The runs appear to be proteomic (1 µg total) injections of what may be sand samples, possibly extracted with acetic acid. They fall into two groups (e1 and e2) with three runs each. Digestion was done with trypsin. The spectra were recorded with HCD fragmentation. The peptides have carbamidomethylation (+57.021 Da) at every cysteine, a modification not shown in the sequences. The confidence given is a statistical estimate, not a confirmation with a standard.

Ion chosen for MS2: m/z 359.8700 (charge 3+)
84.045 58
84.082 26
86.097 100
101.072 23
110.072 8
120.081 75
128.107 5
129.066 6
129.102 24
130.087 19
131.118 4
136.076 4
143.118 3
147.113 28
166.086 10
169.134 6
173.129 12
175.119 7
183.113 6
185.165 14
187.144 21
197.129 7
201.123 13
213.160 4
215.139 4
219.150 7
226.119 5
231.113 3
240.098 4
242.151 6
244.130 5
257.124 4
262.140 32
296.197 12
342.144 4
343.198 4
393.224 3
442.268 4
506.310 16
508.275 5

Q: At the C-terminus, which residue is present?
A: Lysine, symbol K.

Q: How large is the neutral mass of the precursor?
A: Result 1076.588 Da; calc: (m/z − 1.00728) × 3.

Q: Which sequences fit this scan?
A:
#1 VTIQQFVDK, 99%

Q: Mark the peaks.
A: 147.113 [y1] | 262.140 [y2] | 508.275 [y4] | 201.123 [b2] | 442.268 [b4] | 129.102 [y1-H2O] | 130.087 [y1-NH3] | 244.130 [y2-H2O] | 343.198 [y3-H2O] | 183.113 [b2-H2O] | 296.197 [b3-H2O] | 173.129 [a2] | 187.144 [int TI-CO] | 197.129 [int TI-H2O] | 215.139 [int TI] | 242.151 [int IQ] | 257.124 [int QQ] | 84.045 [imm Q-NH3] | 84.082 [imm K-NH3] | 86.097 [imm L/I] | 101.072 [imm Q] | 120.081 [imm F]

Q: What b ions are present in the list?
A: b2 and b4.